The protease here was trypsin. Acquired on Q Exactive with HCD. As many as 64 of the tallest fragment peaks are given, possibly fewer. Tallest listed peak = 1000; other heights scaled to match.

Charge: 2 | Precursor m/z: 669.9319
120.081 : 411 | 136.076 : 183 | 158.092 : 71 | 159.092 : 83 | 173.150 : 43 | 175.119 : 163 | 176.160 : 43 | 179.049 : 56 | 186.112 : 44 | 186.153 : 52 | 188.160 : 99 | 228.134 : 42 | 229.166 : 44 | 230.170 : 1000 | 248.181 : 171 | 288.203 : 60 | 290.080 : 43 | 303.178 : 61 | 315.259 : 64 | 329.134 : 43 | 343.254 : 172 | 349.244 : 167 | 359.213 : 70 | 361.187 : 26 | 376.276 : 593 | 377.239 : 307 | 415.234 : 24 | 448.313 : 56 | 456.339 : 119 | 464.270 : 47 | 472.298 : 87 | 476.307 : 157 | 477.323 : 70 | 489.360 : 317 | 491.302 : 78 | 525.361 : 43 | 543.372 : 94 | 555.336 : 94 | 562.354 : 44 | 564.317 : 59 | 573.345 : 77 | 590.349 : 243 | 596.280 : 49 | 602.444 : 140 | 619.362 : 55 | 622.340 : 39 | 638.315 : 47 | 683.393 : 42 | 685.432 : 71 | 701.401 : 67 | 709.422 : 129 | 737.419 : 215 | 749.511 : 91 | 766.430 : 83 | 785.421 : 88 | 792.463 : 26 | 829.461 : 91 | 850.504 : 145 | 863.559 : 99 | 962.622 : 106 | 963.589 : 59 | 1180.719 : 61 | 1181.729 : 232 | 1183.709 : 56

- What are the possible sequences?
  [TMT6plex]-FVNFILK[TMT6plex]
Reliability: almost certain
Other contenders: -

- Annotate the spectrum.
  120.081,imm. F
230.170,whole tag
349.244,a1
361.187,int. VNF
376.276,y1
377.239,b1
448.313,a2
476.307,b2
489.360,y2
562.354,a3
590.349,b3
602.444,y3
709.422,a4
737.419,b4
749.511,y4
850.504,b5
863.559,y5
962.622,y6
963.589,b6

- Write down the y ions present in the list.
  y1, y2, y3, y4, y5 and y6.

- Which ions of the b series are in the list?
  b1, b2, b3, b4, b5 and b6.

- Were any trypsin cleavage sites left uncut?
  It has none.